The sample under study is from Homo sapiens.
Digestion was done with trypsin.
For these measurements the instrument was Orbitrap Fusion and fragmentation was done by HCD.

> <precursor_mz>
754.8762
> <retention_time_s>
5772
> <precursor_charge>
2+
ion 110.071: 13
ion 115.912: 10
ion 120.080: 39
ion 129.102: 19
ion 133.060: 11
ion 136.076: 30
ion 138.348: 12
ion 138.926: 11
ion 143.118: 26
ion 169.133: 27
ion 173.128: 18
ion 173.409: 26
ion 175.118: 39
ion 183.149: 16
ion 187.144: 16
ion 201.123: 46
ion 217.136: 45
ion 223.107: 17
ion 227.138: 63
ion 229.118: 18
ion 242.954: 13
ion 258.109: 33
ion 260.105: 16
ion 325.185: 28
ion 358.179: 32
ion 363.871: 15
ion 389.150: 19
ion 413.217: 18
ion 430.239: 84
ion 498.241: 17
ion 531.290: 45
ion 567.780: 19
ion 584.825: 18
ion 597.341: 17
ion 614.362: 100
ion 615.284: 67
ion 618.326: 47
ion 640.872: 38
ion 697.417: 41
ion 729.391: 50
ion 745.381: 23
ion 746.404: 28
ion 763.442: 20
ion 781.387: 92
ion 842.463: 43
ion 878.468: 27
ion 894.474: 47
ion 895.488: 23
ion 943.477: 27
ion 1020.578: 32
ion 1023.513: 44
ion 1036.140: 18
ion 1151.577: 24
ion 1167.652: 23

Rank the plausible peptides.
(ac)-ALMQELYSTPASR
How sure: 0.99
Other candidates: n/a

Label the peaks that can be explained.
781.387: y7+ | 430.239: y4+ | 615.284: b5+ | 227.138: b2+ | 618.326: y6+ | 894.474: y8+ | 531.290: y5+ | 1023.513: y9+ | 175.118: y1+ | 358.179: b3+ | 136.076: imm(Y) | 1151.577: y10+ | 567.780: y10-NH3++ | 389.150: int. MQE | 413.217: y4-NH3+

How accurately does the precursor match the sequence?
By calculation the m/z is 754.8743, which means an error of +2.5 ppm.

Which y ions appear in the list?
y1, y4, y5, y6, y7, y8, y9 and y10.

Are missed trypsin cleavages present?
It has none.

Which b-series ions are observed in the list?
b2, b3 and b5.